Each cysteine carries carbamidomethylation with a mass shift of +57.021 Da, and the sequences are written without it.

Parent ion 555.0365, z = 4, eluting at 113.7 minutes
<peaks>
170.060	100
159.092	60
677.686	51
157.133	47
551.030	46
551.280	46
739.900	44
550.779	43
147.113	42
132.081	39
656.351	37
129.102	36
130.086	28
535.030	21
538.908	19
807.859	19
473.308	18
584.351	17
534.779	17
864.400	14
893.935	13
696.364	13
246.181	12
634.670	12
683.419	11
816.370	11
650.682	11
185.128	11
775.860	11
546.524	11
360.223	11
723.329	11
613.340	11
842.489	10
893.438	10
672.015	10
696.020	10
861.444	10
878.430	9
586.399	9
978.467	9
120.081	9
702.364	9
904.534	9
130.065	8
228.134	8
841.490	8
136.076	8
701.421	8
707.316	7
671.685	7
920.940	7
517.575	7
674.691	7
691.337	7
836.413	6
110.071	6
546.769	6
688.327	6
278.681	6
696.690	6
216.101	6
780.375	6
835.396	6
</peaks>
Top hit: WEM[+15.9949]ARHLREYQDLLNVK
Match probability: 99%
Modifications: oxidation on M3; Molecular formula: C98H153N29O28S; Error: +0.4 ppm; Bond coverage: 8 of 16; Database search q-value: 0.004; Protein's organism: Homo sapiens; Order not shown by the fragments: M3-Q11
Peak annotations: 159.092: immonium W | 677.686: y16^3 | 551.030: precursor-NH3^4+i | 551.280: precursor-NH3^4+2i | 550.779: precursor-NH3^4 | 147.113: y1 | 129.102: y1-H2O | 130.086: y1-NH3 | 807.859: b12-NH3^2 | 473.308: y4 | 864.400: b13-NH3^2 | 246.181: y2 | 634.670: y15^3 | 816.370: b12^2 | 360.223: y3 | 586.399: y5 | 136.076: immonium Y | 701.421: y6 | 920.940: b14-NH3^2 | 110.071: immonium H
Likely also present: NIRTVVTGIEM[+15.9949]FHK, 3+, precursor 554.30. Ions: 228.134: b2 | 584.351: b5 | 683.419: b6 | 707.316: y5 | 841.490: b8 | 978.467: y8

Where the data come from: In terms of species, the sample is from Homo sapiens. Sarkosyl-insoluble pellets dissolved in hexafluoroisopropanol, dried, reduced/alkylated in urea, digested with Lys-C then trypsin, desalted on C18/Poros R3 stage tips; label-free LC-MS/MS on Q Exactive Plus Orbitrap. Sample conditions: material: brain; extract: sarkosyl-insoluble fraction; clinical group: Parkinson's disease; method: label-free LC-MS/MS, Q Exactive Plus. The enzyme used for digestion was trypsin. MS2 fragmentation method: HCD.